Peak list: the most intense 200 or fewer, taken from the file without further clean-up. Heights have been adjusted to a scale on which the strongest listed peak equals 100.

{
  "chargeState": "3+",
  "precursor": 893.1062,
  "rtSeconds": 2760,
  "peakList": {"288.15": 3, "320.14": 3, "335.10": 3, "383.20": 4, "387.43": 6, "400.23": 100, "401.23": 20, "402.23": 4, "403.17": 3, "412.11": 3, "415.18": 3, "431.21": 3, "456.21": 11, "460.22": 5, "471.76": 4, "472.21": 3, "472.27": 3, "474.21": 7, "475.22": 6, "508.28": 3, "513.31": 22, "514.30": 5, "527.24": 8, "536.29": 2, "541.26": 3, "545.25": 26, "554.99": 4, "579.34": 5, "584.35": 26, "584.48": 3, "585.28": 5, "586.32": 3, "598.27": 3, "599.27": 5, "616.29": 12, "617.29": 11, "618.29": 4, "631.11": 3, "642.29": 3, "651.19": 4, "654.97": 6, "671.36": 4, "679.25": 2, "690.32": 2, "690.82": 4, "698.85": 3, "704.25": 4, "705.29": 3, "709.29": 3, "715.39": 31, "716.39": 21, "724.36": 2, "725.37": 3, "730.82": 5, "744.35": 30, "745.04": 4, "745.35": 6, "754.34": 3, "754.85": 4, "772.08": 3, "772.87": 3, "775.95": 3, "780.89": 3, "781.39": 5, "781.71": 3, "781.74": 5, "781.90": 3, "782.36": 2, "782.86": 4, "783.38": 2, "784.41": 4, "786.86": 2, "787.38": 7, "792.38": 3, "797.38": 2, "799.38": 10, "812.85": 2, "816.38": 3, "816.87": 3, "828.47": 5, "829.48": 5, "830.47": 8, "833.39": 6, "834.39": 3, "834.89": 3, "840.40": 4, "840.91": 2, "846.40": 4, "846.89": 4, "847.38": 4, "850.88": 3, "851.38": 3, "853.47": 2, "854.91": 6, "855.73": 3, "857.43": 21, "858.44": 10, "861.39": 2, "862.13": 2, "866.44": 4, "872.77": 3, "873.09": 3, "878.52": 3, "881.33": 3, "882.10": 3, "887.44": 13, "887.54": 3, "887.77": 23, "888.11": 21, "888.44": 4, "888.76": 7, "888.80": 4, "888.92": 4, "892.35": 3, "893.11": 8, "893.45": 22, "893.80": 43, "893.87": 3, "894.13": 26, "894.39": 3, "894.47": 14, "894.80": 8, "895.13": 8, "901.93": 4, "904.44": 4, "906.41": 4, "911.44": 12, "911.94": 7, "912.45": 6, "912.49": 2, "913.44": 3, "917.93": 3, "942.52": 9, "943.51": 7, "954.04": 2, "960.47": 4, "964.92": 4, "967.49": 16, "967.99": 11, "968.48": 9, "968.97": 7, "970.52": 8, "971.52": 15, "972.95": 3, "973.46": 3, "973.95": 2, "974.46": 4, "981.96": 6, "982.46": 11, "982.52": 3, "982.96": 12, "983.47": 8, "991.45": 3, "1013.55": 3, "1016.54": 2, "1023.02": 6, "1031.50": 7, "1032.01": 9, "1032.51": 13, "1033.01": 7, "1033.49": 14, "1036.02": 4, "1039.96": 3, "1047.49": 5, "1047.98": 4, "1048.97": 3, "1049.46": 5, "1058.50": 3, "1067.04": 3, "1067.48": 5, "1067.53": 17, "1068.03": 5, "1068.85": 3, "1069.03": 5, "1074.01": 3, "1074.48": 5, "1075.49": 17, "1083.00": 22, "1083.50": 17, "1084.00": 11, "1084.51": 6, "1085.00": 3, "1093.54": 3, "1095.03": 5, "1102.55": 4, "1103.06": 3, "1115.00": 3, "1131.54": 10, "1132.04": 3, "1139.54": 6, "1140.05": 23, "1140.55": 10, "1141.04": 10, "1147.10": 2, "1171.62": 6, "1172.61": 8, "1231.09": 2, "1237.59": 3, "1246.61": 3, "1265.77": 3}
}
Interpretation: SVTDAAAQILM(+15.99)NM(+15.99)QGTANLMAIPQR, 0.99
Modifications: oxidation on M11 and oxidation on M13 | Elemental formula: C110H189N33O38S3 | Theoretical neutral mass: 2676.3033 Da | Precursor mass error: -2.5 ppm | Intensity explained: 43% | Bonds covered: 17 of 24 | Precursor neutral mass: 2676.297 Da | Order taken from the database: S1-T3, N12-Q14, G15-T16, P23-R25
Assignments:
m/z 400.23: y3
m/z 513.31: y4
m/z 584.35: y5
m/z 715.39: y6
m/z 828.47: y7
m/z 942.52: y8
m/z 471.76: y8²⁺
m/z 1013.55: y9
m/z 1171.62: y11
m/z 586.32: y11²⁺
m/z 780.89: y14²⁺
m/z 967.49: y17²⁺
m/z 1031.50: y18²⁺
m/z 1067.04: y19²⁺
m/z 1102.55: y20²⁺
m/z 288.15: b3
m/z 403.17: b4
m/z 474.21: b5
m/z 545.25: b6
m/z 616.29: b7
m/z 744.35: b8
m/z 857.43: b9
m/z 970.52: b10
m/z 383.20: y3-NH3
m/z 901.93: y16-H2O²⁺
m/z 1023.02: y18-NH3²⁺
m/z 1058.50: y19-NH3²⁺
m/z 1093.54: y20-H2O²⁺
m/z 1237.59: y23-NH3²⁺
m/z 456.21: b5-H2O
m/z 527.24: b6-H2O
m/z 598.27: b7-H2O
m/z 840.40: b9-NH3
m/z 887.44: precursor-NH3³⁺
m/z 893.11: precursor³⁺
m/z 401.23: y3+i
m/z 472.27: y8²⁺+i
m/z 716.39: y6+i
m/z 745.35: b8+i
m/z 781.39: y14²⁺+i
m/z 829.48: y7+i
m/z 858.44: b9+i
m/z 887.77: precursor-NH3³⁺+i
m/z 888.11: precursor-NH3³⁺+2i
m/z 888.44: precursor-NH3³⁺+3i
m/z 893.45: precursor³⁺+i
m/z 967.99: y17²⁺+i
m/z 1032.01: y18²⁺+i
m/z 1032.51: y18²⁺+2i
m/z 1033.01: y18²⁺+3i
m/z 1103.06: y20²⁺+i

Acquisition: Species: Mycobacterium phage Bxb1. Experimental condition: material: purified phage particles; extract: SDS lysate, S-trap tryptic digest. The peptides result from digestion with trypsin. For these measurements the instrument was timsTOF Pro 2.